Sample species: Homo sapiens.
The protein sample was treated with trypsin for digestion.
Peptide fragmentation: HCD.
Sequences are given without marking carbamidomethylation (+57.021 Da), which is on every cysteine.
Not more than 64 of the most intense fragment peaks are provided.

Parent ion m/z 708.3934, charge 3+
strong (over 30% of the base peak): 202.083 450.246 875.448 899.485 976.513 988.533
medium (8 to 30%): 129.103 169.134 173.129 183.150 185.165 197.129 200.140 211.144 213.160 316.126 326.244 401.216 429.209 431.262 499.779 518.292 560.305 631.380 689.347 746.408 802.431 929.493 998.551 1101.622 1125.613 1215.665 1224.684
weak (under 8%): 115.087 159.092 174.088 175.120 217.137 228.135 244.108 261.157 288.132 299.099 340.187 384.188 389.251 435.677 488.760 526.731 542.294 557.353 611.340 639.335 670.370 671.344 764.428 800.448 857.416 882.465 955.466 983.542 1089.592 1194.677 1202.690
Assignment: AKLMLGWEPVVPLEEGLNK
Estimated probability: 99%
Alternatives: -
Modifications: none
Chemical formula: C98H159N23O27S
From protein: UDP-glucuronic acid decarboxylase 1 (UXS1, Q8NBZ7)
Protein positions: 368-386
Taxon: Homo sapiens
Annotated peaks: 129.10 is y1-H2O | 159.09 is imm. W | 169.13 is int. PV-CO | 183.15 is int. PL-CO | 197.13 is int. PV | 200.14 is b2 | 211.14 is int. PL | 228.14 is int. LN | 244.11 is int. GW | 261.16 is y2 | 340.19 is int. PLE | 431.26 is y4 | 450.25 is y8++ | 499.78 is y9++ | 542.29 is y5-H2O | 557.35 is b5 | 560.31 is y5 | 639.34 is int. PLEEGL | 689.35 is y6 | 800.45 is b7 | 802.43 is y7 | 882.47 is y8-NH3 | 899.49 is y8 | 929.49 is b8 | 998.55 is y9 | 1125.61 is b10 | 1194.68 is y11 | 1224.68 is b11